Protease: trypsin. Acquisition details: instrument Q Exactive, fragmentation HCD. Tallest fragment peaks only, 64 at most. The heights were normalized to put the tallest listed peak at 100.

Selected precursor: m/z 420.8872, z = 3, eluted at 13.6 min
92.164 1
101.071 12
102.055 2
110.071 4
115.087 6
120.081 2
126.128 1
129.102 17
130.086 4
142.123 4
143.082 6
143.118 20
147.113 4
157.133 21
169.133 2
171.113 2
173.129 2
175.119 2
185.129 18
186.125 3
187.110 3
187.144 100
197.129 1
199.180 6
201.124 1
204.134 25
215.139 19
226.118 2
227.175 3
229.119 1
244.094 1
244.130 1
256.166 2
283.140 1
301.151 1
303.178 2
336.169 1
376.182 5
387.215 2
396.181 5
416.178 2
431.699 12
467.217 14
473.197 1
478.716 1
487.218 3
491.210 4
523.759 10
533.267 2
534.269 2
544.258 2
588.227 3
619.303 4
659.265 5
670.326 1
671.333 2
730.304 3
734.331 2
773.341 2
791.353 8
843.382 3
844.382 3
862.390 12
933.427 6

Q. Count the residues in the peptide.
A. Peptide length = 13 residues.

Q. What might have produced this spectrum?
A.
1. TLLAAGDKDGDGK - 99%

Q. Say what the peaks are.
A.
int. AA-CO	115.09
y1-H2O	129.10
y1-NH3	130.09
int. AA	143.08
y1	147.11
int. LA-CO	157.13
int. LA	185.13
y2-H2O	186.13
y2-NH3	187.11
a2	187.14
b2-H2O	197.13
int. LL-CO	199.18
y2	204.13
b2	215.14
int. LL	227.18
int. AGD	244.09
int. DK	244.13
int. LAA	256.17
y3-H2O	301.15
y4	376.18
y8²⁺	396.18
int. GDKD	416.18
y9²⁺	431.70
y10²⁺	467.22
y5-H2O	473.20
y5	491.21
y11²⁺	523.76
y6	619.30
y7	734.33
y8-H2O	773.34
y8	791.35
y9-H2O	844.38
y9	862.39
y10	933.43

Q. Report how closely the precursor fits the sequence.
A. Theory gives m/z 420.8859; the error is then +3.2 ppm.

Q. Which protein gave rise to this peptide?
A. Parvalbumin alpha (Pvalb, P32848), residues 85 to 97.